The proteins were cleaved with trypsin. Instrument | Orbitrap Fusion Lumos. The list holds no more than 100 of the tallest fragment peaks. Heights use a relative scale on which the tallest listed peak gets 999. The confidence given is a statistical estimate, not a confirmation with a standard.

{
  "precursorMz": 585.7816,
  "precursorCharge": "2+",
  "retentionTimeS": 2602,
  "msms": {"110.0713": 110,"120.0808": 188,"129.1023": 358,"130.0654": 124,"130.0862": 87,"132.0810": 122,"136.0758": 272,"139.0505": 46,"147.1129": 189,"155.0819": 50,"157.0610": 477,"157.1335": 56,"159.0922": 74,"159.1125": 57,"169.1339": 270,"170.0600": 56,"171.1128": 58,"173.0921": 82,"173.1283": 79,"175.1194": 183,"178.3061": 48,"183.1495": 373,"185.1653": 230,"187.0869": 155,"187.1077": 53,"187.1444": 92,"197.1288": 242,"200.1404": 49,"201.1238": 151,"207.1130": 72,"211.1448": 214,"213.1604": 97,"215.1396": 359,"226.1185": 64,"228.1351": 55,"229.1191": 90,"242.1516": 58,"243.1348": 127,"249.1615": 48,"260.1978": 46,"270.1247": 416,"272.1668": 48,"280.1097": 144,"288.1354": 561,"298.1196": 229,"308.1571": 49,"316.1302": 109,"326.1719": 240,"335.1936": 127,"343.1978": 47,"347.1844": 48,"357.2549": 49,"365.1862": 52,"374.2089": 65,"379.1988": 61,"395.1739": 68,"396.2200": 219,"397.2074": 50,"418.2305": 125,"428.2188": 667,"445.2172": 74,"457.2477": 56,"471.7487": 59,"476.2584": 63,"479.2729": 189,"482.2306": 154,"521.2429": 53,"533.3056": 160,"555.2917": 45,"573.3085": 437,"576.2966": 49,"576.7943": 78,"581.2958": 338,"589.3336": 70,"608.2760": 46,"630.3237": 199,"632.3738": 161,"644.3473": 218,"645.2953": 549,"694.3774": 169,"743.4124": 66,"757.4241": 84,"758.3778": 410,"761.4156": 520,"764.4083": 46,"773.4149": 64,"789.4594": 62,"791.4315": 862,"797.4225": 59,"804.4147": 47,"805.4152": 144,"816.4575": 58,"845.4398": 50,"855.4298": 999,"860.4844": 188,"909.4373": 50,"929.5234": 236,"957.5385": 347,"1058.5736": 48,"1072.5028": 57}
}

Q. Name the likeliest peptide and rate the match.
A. EWPLYM[Oxidation]STK
Confidence: high, 99%

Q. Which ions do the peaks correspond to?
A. 147.1129 [y1] | 335.1936 [y3] | 482.2306 [y4] | 645.2953 [y5] | 758.3778 [y6] | 855.4298 [y7] | 428.2188 [y7^2] | 316.1302 [b2] | 129.1023 [y1-H2O] | 130.0862 [y1-NH3] | 418.2305 [y4-CH4SO] | 581.2958 [y5-CH4SO] | 694.3774 [y6-CH4SO] | 791.4315 [y7-CH4SO] | 396.2200 [y7-CH4SO^2] | 298.1196 [b2-H2O] | 395.1739 [b3-H2O] | 288.1354 [a2] | 374.2089 [PLY internal] | 521.2429 [PLYM[Oxidation] internal] | 608.2760 [PLYM[Oxidation]S internal] | 136.0758 [immonium Y] | 159.0922 [immonium W]

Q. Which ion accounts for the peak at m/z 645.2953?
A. m/z 645.2953, ion y5, the last 5 residues (YMSTK), charge 1+.

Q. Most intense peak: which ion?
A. m/z 855.4298: y7, the last 7 residues (PLYMSTK), charge 1+.

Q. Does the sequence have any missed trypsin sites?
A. Zero missed sites.

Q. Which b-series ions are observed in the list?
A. b2.